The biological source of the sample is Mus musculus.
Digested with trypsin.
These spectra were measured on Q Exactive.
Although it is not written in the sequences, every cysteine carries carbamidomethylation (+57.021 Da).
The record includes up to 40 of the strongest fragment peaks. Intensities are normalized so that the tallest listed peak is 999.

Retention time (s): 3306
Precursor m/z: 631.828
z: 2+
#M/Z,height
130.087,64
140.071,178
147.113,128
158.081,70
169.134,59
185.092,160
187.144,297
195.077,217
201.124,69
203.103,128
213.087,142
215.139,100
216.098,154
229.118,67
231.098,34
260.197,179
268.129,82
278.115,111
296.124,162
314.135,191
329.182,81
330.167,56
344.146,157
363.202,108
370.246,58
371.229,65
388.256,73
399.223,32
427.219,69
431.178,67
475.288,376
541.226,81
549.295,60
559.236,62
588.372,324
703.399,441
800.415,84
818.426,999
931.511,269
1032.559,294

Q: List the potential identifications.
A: ETTLDDISQIK, 99%

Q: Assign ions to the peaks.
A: {"y1-NH3": 130.087, "y1": 147.113, "int. TL-CO": 187.144, "int. IS": 201.124, "a2": 203.103, "b2-H2O": 213.087, "int. TL": 215.139, "int. SQ": 216.098, "int. LD": 229.118, "b2": 231.098, "y2": 260.197, "b3-H2O": 314.135, "int. ISQ": 329.182, "int. TLD": 330.167, "int. LDD": 344.146, "y3-H2O": 370.246, "y3-NH3": 371.229, "y3": 388.256, "b4-H2O": 427.219, "int. DDIS": 431.178, "y4": 475.288, "y5": 588.372, "y6": 703.399, "y7-H2O": 800.415, "y7": 818.426, "y8": 931.511, "y9": 1032.559}

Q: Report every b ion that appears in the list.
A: b2.

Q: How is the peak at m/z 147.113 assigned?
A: The peak at m/z 147.113 is assigned to y1, which represents the last residue (K), charge 1+.

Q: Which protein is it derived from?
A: Titin (Ttn, A2ASS6), residues 13423 to 13433.

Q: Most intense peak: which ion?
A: That's y7 at m/z 818.426, in other words the last 7 residues (DDISQIK), charge 1+.